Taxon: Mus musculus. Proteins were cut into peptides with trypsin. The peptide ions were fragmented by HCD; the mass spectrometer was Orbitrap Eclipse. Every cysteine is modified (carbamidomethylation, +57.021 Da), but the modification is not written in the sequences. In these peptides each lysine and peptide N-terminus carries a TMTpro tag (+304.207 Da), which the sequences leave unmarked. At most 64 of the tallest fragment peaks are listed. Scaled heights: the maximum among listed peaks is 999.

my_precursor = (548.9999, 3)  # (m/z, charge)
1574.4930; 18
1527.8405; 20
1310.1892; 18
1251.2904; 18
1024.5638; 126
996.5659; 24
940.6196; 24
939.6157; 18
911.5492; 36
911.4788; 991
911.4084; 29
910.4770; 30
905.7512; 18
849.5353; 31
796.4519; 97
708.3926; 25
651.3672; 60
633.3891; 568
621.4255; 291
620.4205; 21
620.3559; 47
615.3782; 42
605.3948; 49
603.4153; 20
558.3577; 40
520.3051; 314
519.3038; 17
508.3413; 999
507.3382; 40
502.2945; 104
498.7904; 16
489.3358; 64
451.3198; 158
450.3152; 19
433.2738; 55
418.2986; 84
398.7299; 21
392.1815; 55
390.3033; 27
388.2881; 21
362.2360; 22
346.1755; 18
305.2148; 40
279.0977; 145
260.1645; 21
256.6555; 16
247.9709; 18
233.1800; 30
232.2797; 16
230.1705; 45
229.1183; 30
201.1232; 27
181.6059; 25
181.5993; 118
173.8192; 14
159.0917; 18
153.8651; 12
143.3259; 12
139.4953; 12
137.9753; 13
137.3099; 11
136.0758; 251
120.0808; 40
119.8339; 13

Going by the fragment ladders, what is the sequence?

With a charge of 3+, the precursor at m/z 548.9999 amounts to 1643.978 Da as a neutral molecule.

y ions read from the C-terminal end; the starting point is water plus a proton (19.018):
y1 451.3198: +432.3020 = K(+304.21)
y2 508.3413: +57.0215 = G
y3 621.4255: +113.0842 = L/I
y5 849.5353: +228.1098 = a gap (could be D + L/I, or E + V, or M + P, in either order)
The gap from the last y ion to the whole peptide (MH+) is 795.45, which corresponds to an unassigned stretch

b series, read from the N-terminus, beginning at a proton (1.007):
b1 362.2360: +361.2287 = G with the terminal +304.21
b2 433.2738: +71.0378 = A
b3 520.3051: +87.0313 = S
b4 633.3891: +113.0840 = L/I
b5 796.4519: +163.0628 = Y
b6 911.4788: +115.0269 = D
b7 1024.5638: +113.0850 = L/I
Mass difference, last b ion to MH+ minus H2O: 602.41 = an unassigned stretch

Spectrum assigned to GASLYDLLGK (calc. 1643.974 Da). The steps do not tell L from I, so the letters chosen there are not shown by the ladders.

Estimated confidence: 99%
Fragment assignments:
Y immonium: 136.0758
int. SL: 201.1232
int. DL: 229.1183
int. YD: 279.0977
cleaved tag: 305.2148
b1: 362.2360
int. LYD: 392.1815
b2: 433.2738
y1: 451.3198
b3-H2O: 502.2945
y2: 508.3413
b3: 520.3051
y3-H2O: 603.4153
a4: 605.3948
b4-H2O: 615.3782
y3: 621.4255
b4: 633.3891
b5: 796.4519
y5: 849.5353
b6: 911.4788
a7: 996.5659
b7: 1024.5638